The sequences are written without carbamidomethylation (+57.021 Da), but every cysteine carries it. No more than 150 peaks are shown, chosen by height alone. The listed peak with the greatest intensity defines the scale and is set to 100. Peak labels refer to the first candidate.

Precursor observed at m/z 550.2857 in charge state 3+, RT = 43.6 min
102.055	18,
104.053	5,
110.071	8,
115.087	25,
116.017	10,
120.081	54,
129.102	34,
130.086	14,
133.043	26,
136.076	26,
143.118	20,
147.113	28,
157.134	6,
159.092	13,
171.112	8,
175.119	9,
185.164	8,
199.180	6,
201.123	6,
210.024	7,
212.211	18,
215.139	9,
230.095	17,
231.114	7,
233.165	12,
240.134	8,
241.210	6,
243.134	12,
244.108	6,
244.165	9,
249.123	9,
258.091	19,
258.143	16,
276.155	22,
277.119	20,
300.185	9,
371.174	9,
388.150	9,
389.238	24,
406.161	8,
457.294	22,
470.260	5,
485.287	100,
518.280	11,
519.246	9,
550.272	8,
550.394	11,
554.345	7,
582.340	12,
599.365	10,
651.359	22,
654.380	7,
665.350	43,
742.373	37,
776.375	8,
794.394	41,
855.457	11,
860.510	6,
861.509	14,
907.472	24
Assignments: 147.113: y1, 276.155: y2, 389.238: y3, 518.280: y4, 665.350: y5, 794.394: y6, 907.472: y7, 485.287: b4, 582.340: b5, 742.373: b6, 855.457: b7, 129.102: y1-H2O, 130.086: y1-NH3, 258.143: y2-H2O, 776.375: y6-H2O, 457.294: a4, 554.345: a5, 215.139: int LE-CO, 230.095: int PC-CO, 243.134: int LE, 244.108: int GW, 249.123: int EF-CO, 258.091: int PC, 277.119: int EF, 371.174: int IPC, 388.150: int EFE-H2O, 406.161: int EFE, 519.246: int LEFE, 102.055: immonium E, 120.081: immonium F, 133.043: immonium C(cam), 159.092: immonium W
Interpretation: KGWIPCLEFELEK
Match probability: 99%
Calculated mass: 1647.8331 Da; Precursor error: +1.3 ppm; Bond coverage: 9 of 12; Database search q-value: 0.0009

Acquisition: Taxonomy: Medicago x varia. Protein digestion was performed with trypsin.